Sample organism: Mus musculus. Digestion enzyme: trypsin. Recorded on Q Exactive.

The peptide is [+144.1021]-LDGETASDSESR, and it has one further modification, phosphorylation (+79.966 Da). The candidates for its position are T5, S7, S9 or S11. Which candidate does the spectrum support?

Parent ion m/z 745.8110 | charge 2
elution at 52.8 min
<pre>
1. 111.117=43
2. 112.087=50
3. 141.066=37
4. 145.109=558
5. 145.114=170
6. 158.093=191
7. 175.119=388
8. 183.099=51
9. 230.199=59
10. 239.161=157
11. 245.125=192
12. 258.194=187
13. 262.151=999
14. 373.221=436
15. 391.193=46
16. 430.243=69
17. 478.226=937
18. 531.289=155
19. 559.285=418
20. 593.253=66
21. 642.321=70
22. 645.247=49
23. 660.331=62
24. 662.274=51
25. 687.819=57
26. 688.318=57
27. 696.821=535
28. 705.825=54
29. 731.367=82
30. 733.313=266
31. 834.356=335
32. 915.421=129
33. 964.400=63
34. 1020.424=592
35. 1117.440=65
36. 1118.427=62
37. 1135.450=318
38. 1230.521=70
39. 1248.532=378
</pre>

S7 fits b5 at 660.331 and b6 at 731.367; the alternative, T5, fails to. Localization to S7 is in line with y4 at 478.226 and y5 at 593.253; localization to S9 is not. The assignment to S7 agrees with y2 at 262.151, y4 at 478.226 and y5 at 593.253, while the assignment to S11 does not. The location is S7: [+144.1021]-LDGETAS[+79.9663]DSESR.

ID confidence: 99%
Identified fragments: 112.087: Imm-R-17; 145.109: cleaved tag; 158.093: y1-17; 175.119: y1; 230.199: a1; 245.125: y2-17; 258.194: b1; 262.151: y2; 373.221: b2; 391.193: y3; 430.243: b3; 478.226: y4; 531.289: a4; 559.285: b4; 593.253: y5; 642.321: b5-18; 660.331: b5; 662.274: y6-98; 696.821: prec-98^2; 731.367: b6; 733.313: y7-98; 834.356: y8-98; 915.421: b8-98; 1020.424: y10-98; 1135.450: y11-98